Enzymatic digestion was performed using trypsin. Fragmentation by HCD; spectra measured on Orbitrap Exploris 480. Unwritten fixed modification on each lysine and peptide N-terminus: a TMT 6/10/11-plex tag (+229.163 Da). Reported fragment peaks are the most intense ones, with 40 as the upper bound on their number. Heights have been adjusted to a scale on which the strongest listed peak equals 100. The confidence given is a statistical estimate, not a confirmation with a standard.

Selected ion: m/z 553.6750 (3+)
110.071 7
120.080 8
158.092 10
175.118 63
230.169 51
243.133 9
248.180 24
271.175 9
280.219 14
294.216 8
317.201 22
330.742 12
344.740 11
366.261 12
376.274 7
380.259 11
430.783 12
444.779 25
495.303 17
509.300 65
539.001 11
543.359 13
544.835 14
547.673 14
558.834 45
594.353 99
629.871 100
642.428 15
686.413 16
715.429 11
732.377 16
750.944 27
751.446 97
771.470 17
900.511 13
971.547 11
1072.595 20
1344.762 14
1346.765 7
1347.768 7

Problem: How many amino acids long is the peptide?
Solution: The peptide has 11 residues.

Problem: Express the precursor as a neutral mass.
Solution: The m/z less the proton mass (1.00728), all multiplied by 3, is 1658.003 Da.

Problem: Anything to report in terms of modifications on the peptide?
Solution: None.

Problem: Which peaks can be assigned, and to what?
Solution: 175.118 y1 | 543.359 y5 | 642.428 y6 | 771.470 y7 | 900.511 y8 | 971.547 y9 | 1072.595 y10 | 294.216 b1²⁺ | 344.740 b2²⁺ | 380.259 b3²⁺ | 444.779 b4²⁺ | 509.300 b5²⁺ | 558.834 b6²⁺ | 594.353 b7²⁺ | 629.871 b8²⁺ | 686.413 b9²⁺ | 158.092 y1-NH3 | 271.175 y2-NH3 | 547.673 precursor-H2O³⁺ | 230.169 intact tag

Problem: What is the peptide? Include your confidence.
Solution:
  KTAEEVAALIR (prob. 99%)